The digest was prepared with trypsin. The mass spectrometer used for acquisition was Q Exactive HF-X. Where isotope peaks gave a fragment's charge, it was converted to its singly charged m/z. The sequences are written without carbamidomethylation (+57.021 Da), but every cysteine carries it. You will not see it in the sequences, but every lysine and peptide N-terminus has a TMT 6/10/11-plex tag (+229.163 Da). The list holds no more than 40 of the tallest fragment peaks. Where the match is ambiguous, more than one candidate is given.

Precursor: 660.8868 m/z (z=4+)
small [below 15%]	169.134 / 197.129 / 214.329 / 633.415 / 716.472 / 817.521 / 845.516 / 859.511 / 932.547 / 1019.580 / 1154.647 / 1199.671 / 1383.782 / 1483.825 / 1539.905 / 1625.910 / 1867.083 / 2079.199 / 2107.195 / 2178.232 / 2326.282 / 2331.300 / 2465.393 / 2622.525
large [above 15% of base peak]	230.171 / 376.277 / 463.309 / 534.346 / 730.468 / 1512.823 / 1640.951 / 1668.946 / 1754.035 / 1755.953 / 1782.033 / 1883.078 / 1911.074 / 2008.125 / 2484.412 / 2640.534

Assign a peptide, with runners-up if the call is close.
{"KEESSYKEIEPVASK": 0.99}

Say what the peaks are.
169.134 [internal PV-CO], 197.129 [internal PV], 230.171 [tag ion], 376.277 [y1], 463.309 [y2], 534.346 [y3], 633.415 [y4], 716.472 [b2], 730.468 [y5], 817.521 [a3], 845.516 [b3], 859.511 [y6], 932.547 [b4], 1019.580 [b5], 1539.905 [b7], 1640.951 [a8], 1668.946 [b8], 1754.035 [a9], 1782.033 [b9], 1883.078 [a10], 1911.074 [b10], 2008.125 [b11], 2079.199 [a12], 2107.195 [b12], 2178.232 [b13], 2640.534 [parent]